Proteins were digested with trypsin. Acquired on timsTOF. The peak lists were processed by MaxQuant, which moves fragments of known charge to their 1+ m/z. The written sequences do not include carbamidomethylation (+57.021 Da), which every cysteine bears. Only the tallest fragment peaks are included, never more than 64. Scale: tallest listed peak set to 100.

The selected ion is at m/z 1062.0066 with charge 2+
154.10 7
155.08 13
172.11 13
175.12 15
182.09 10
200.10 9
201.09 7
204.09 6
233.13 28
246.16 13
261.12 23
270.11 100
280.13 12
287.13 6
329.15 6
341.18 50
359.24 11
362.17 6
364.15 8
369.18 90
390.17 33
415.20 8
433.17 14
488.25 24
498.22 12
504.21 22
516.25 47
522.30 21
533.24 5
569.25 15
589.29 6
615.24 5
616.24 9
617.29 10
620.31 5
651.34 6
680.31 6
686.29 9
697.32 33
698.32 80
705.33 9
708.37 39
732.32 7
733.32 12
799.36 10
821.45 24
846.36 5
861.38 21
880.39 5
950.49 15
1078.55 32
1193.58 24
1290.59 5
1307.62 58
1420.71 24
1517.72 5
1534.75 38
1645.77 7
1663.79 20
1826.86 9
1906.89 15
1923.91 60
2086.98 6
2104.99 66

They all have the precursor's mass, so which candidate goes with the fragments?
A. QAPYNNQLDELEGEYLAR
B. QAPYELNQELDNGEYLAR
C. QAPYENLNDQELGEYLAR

It is C, QAPYENLNDQELGEYLAR.

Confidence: 99%
Peak annotations: [(172.11, "a_2"), (175.12, "y_1"), (182.09, "b_2-H2O"), (200.10, "b_2"), (246.16, "y_2"), (280.13, "b_3-NH3"), (359.24, "y_3"), (390.17, "internal-PYE"), (504.21, "internal-PYEN"), (522.30, "y_4"), (617.29, "internal-PYENL"), (651.34, "y_5"), (708.37, "y_6"), (799.36, "b_7-NH3"), (821.45, "y_7"), (950.49, "y_8"), (1078.55, "y_9"), (1193.58, "y_10"), (1290.59, "y_11-NH3"), (1307.62, "y_11"), (1420.71, "y_12"), (1517.72, "y_13-NH3"), (1534.75, "y_13"), (1645.77, "y_14-H2O"), (1663.79, "y_14"), (1826.86, "y_15"), (1906.89, "y_16-NH3"), (1923.91, "y_16")]